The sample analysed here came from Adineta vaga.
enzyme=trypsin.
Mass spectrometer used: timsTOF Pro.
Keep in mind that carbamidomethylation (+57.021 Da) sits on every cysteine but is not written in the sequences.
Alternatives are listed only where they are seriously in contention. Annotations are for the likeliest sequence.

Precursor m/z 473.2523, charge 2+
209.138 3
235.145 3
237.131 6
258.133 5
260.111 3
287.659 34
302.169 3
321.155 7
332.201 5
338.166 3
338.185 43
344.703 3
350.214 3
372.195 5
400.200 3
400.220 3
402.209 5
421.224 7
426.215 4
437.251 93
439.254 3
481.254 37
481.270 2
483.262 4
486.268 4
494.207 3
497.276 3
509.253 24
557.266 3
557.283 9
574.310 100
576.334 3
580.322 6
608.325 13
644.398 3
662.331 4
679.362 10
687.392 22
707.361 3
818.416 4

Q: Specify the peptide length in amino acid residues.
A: 7 residues.

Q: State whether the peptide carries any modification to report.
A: Yes, the following: cyclisation to pyroglutamate on the N-terminus.

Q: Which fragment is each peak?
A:
  287.66 y4++
  321.16 y2-NH3+
  338.19 y2+
  372.20 b3+
  400.20 internal-HVY
  437.25 y3+
  481.25 a4+
  509.25 b4+
  557.28 y4-NH3+
  574.31 y4+
  580.32 a5+
  608.33 b5+
  687.39 y5+

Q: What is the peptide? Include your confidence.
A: [Gln->pyro-Glu]-QFLHVYR (confidence 98%)

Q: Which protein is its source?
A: EF-hand domain-containing protein (EDS130_LOCUS11695, A0A814CDD3, Adineta ricciae), residues 55 to 61; the same sequence is also encoded elsewhere (other genes: 1).

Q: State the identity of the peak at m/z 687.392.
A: The peak at m/z 687.392 belongs to y5+, i.e. the last 5 residues (LHVYR), charge 1+.

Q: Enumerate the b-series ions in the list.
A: b3, b4 and b5.

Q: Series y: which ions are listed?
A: y2, y3, y4 and y5.